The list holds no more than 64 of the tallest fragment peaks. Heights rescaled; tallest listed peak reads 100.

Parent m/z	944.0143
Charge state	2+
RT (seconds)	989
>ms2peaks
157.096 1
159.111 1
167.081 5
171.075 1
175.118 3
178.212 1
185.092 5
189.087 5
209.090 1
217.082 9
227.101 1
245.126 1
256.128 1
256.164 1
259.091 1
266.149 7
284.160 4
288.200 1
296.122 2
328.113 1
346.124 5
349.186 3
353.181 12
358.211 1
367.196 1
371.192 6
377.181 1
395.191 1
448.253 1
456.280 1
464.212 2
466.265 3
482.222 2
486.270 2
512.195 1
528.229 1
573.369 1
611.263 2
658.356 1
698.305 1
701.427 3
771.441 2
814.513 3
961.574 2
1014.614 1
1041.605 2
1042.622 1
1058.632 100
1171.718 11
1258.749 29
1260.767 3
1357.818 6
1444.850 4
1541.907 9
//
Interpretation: SEEPSVSIPFLQTALLR, 99%
Calculated monoisotopic mass: 1886.0149 Da; Precursor error: -0.5 ppm; Share of listed intensity explained: 84%; Backbone bonds with an ion: 13 of 16; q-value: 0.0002; Neutral mass: 1886.014 Da
Matched peaks: 157.096 [int. PS-28], 167.081 [int. PS-18], 175.118 [y1], 185.092 [int. PS], 189.087 [a2], 209.090 [int. EP-18], 217.082 [b2], 227.101 [int. EP], 245.126 [int. PF], 259.091 [int. EE], 266.149 [int. PSV-18], 284.160 [int. PSV], 288.200 [y2], 328.113 [b3-18], 346.124 [b3], 358.211 [int. IPF], 371.192 [int. PSVS], 486.270 [int. PFLQ], 512.195 [b5-18], 573.369 [y5], 611.263 [b6-18], 658.356 [int. PFLQTA], 701.427 [y6], 814.513 [y7], 961.574 [y8], 1041.605 [y9-17], 1058.632 [y9], 1171.718 [y10], 1258.749 [y11], 1357.818 [y12], 1444.850 [y13], 1541.907 [y14]

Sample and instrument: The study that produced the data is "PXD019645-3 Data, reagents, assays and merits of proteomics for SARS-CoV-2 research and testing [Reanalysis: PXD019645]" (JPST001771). Sample details: material: cells. The sample was digested using trypsin. Recorded on Orbitrap Fusion Lumos.